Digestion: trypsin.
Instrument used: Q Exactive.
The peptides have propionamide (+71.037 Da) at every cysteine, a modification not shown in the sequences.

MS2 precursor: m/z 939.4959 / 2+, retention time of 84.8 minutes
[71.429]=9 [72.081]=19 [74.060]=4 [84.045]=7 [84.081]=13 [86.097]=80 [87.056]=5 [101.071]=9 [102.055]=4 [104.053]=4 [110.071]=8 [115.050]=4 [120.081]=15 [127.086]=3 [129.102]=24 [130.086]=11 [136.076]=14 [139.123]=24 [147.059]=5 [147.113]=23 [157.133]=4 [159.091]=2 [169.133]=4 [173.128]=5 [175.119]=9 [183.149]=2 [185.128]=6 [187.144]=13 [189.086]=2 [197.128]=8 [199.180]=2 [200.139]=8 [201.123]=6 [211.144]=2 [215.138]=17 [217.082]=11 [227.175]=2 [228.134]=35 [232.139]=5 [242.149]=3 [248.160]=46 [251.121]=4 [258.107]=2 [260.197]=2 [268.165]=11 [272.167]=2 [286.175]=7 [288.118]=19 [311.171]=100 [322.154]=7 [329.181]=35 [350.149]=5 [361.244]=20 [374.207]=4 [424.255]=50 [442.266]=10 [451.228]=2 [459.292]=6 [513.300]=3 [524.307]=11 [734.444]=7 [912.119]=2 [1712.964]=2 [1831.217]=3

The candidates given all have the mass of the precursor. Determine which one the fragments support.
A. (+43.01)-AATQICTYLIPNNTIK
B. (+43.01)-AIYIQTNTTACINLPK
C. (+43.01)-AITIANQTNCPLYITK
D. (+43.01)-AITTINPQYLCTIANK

Answer: C, (+43.01)-AITIANQTNCPLYITK. b and y ions matched: 4 for A, 3 for B, 10 for C and 4 for D.

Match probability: 90%
Peak assignments: b(3)-18 311.171; L/I immonium 86.097; b(4)-18 424.255; y(2) 248.160; b(2) 228.134; b(3) 329.181; y(1)-18 129.102; y(1) 147.113; y(3) 361.244; internal-IT 215.138; Y immonium 136.076; K-17 immonium 84.081; internal-IT-28 187.144; y(1)-17 130.086; internal-TIA-18 268.165; y(4) 524.307; b(4) 442.266; Q immonium 101.071; internal-IT-18 197.128; a(2) 200.139; y(6) 734.444; internal-TIA 286.175; Q-17 immonium 84.045; internal-IA 185.128; a(1) 87.056; b(1) 115.050; internal-PLY 374.207; internal-IA-28 157.133; T immonium 74.060; b(5) 513.300; internal-PL-28 183.149; internal-PL 211.144